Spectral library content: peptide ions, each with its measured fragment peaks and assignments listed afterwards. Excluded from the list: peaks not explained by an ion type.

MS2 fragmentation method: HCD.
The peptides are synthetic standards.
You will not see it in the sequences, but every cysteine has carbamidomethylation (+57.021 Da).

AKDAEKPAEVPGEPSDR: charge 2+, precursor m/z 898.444
175.119 11 y1
187.070 3 int DA
200.139 4 b2
240.135 6 int EK-H2O
258.143 2 int EK
297.158 4 b3-H2O
298.139 3 b3-NH3
300.117 1 int PSD
315.166 7 b3
316.114 4 int DAE
386.203 5 b4
397.206 3 int PAEV
444.207 4 int KDAE
457.204 3 y4-NH3
474.230 20 y4
487.251 3 a5
497.232 3 b5-H2O
515.246 13 b5
625.327 2 b6-H2O
641.324 3 y12^2+
643.342 12 b6
660.298 2 y6
740.323 3 y7-NH3
741.366 3 y14^2+
757.346 30 y7
811.429 1 b8
856.415 13 y8
889.433 1 parent-H2O^2+
940.465 2 b9
985.453 3 y9
1011.542 1 a10
1039.541 8 b10
1056.489 6 y10
1135.545 3 y11-H2O
1136.520 2 y11-NH3
1153.547 100 y11
1281.640 12 y12
1322.666 2 b13
1410.682 4 y13
1481.718 3 y14
Conf.: firm, 99%

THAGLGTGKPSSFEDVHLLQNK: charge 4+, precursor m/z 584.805
110.071 4 imm H
120.081 3 imm F
129.102 26 y1-H2O
147.113 6 y1
186.124 10 int GK
211.119 3 a2
228.134 4 int GLG
239.114 42 b2
261.156 3 y2
310.151 12 b3
376.724 14 y6^2+
389.215 3 y3
403.220 5 b9-H2O^2+
412.224 6 b9^2+
426.258 56 y7^2+
460.750 3 b10^2+
480.255 7 b5
502.298 10 y4
505.260 29 y13^3+
537.280 4 b6
559.544 19 y21^4+
559.794 25 y21^4+ isotope
574.616 12 b17^3+
580.304 20 parent-H2O^4+
580.553 52 parent-NH3^4+
580.803 27 parent-NH3^4+ isotope
612.305 9 b18^3+
615.382 17 y5
619.653 8 y17^3+
638.323 6 b7
650.006 3 b19^3+
650.337 3 b19^3+ isotope
657.348 3 y18^3+
665.338 3 y11^2+
676.356 17 y19^3+
692.690 7 b20^3+
695.348 13 b8
700.035 69 y20^3+
700.370 100 y20^3+ isotope
708.864 4 y12^2+
709.359 6 y12^2+ isotope
730.706 3 b21^3+
731.036 5 b21^3+ isotope
743.352 48 b15^2+
748.880 6 y13-NH3^2+
752.437 8 y6
757.386 70 y13^2+
792.886 6 b16^2+
823.442 7 b9
849.944 3 y15^2+
Conf.: firm, 99%

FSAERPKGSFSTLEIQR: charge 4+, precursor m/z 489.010
120.081 86 imm F
131.081 2 int SA-CO
158.092 2 y1-NH3
159.076 2 int SA
175.119 24 y1
187.144 5 int TL-CO
197.129 10 int TL-H2O
207.113 27 a2
208.634 3 y3^2+
215.139 8 int TL
217.097 9 b2-H2O
225.121 3 int LE-H2O
235.107 18 b2
242.151 3 int IQ
243.133 5 int LE
286.150 19 y2-NH3
288.135 5 b3-H2O
303.177 23 y2
399.234 2 y3-NH3
416.261 59 y3
428.227 2 b8-H2O^2+
444.219 2 int SAER
471.744 3 b9-H2O^2+
480.752 3 b9^2+
513.263 4 b14^3+
527.293 19 y4-H2O
545.304 100 y4
554.286 3 b10^2+
588.800 4 b11-H2O^2+
591.290 11 b5
597.798 3 b11^2+
639.317 11 b12-H2O^2+
648.318 7 b12^2+
658.388 21 y5
673.363 2 y12-NH3^2+
759.443 3 y6
816.441 3 b7
873.465 5 b8
942.483 4 b9-H2O
960.491 8 b9
Conf.: firm, 99%

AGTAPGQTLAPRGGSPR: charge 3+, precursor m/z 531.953
101.071 3 a2
112.087 4 imm R-NH3
127.086 6 int PG-CO
129.065 4 b2
141.065 3 int GT-H2O
141.102 6 int AP-CO
145.097 3 int TA-CO
155.082 13 int PG
157.096 4 int SP-CO
158.092 3 y1-NH3
159.076 5 int GT
169.097 8 int AP
173.091 3 int TA
175.119 20 y1
185.091 5 int SP
186.087 4 int GQ
212.103 24 b3-H2O
215.139 3 int TL
226.118 5 int APG
230.113 12 b3
255.146 17 y2-NH3
283.141 14 b4-H2O
355.194 3 y7-NH3^2+
399.224 6 y8^2+
455.761 4 y9^2+
473.243 3 y5
497.275 3 y10-H2O^2+
506.289 6 y10^2+
561.801 3 y11-NH3^2+
570.311 10 y11^2+
590.319 4 y12-NH3^2+
598.828 33 y12^2+
647.354 100 y13^2+
682.870 8 y14^2+
709.374 14 y7-NH3
780.413 8 y8-NH3
994.555 5 y10-NH3
Conf.: firm, 99%